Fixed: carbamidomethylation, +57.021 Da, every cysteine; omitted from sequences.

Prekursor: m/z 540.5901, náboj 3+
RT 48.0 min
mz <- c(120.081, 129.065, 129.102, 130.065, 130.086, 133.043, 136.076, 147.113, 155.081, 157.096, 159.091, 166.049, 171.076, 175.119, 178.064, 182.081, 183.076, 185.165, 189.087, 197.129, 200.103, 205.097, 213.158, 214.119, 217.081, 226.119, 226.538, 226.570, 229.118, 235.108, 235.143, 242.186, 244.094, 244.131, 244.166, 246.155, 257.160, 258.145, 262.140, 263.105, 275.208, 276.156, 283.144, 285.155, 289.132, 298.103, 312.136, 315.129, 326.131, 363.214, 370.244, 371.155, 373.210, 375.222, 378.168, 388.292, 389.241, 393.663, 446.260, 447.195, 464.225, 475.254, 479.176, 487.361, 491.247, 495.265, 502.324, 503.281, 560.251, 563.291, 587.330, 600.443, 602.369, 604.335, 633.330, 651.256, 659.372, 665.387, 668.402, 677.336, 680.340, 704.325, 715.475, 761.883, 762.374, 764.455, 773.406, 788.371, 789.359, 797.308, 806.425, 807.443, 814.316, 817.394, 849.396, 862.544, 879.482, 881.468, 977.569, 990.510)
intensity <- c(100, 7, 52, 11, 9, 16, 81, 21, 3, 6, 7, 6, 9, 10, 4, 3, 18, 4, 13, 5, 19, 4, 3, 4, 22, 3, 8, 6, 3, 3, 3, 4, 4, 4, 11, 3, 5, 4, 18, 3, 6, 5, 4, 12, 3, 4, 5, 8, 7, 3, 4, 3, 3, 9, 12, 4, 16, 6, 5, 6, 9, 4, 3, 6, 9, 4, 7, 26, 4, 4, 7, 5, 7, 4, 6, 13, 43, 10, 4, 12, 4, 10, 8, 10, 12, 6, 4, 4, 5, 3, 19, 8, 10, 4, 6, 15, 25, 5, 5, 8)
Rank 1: CKTTCYFGVGAIDK
Estimated probability: 99%
Close rivals: none in contention
Matched intensity: 43%
Bonds covered: 9 of 13
Source protein: Alcohol dehydrogenase, class IV (Ferpe_1767, H9UE77)
Neutral mass: 1618.748 Da
Stretches of unproven order: C1-K2, T3-C5, G8-V9
Fragment ions:
| m/z | ion |
|---|---|
| 120.081 | imm(F) |
| 129.102 | y1-H2O |
| 130.086 | y1-NH3 |
| 133.043 | a1 |
| 136.076 | imm(Y) |
| 147.113 | y1 |
| 214.119 | internal-GVG |
| 244.131 | y2-H2O |
| 262.140 | y2 |
| 285.155 | internal-GVGA |
| 289.132 | b2 |
| 326.131 | b5^2 |
| 375.222 | y3 |
| 446.260 | y4 |
| 503.281 | y5 |
| 651.256 | b5 |
| 659.372 | y7 |
| 814.316 | b6 |

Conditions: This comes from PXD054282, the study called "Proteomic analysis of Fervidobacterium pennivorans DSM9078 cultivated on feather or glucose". Taxon: Fervidobacterium pennivorans DSM 9078. Recorded for this sample: strain: DSM 9078; genome: CP003260. Protease: trypsin. Instrument: Orbitrap Exploris 480.